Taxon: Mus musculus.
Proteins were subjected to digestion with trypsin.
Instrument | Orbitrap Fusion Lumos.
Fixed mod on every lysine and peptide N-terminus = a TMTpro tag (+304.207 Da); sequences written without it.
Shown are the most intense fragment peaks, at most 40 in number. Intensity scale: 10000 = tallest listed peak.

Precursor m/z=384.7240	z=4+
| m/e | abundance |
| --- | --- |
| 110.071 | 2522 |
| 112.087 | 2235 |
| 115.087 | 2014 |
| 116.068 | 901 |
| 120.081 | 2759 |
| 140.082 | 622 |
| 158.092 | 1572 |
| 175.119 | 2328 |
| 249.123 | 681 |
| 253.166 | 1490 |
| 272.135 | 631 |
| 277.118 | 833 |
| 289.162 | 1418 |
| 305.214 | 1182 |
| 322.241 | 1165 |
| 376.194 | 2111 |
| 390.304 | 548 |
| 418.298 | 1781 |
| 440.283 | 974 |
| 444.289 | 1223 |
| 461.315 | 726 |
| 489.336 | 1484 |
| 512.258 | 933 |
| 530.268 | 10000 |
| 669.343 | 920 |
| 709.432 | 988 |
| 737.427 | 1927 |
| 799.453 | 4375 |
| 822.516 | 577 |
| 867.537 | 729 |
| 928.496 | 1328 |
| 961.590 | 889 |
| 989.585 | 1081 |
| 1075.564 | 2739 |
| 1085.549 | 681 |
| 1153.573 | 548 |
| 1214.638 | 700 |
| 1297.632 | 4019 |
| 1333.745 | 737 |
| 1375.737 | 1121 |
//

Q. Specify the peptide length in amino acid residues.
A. Length: 11 residues.

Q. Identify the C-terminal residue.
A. Arginine (R)

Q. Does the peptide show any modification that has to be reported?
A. None.

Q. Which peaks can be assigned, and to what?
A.
175.119,y1 +R
289.162,y3 +GG
376.194,y4 +S
530.268,y6 +PG
799.453,y8 +LR
928.496,y9 +E
1075.564,y10 +F
461.315,b1 +R
737.427,b3 +FE
158.092,y1-NH3
272.135,y3-NH3
512.258,y6-H2O
669.343,y7-NH3
989.585,b5-NH3
709.432,a3
249.123,int. FE-CO
277.118,int. FE
112.087,immonium R-NH3
120.081,immonium F
305.214,intact tag

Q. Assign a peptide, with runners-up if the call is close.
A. RFELRPGSGGR [secure, 99%]

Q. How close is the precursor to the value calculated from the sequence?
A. The m/z calculates to 384.7236, so the error is +1.0 ppm.

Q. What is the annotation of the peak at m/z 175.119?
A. Assignment for m/z 175.119: y1, i.e. the last residue (R), charge 1+.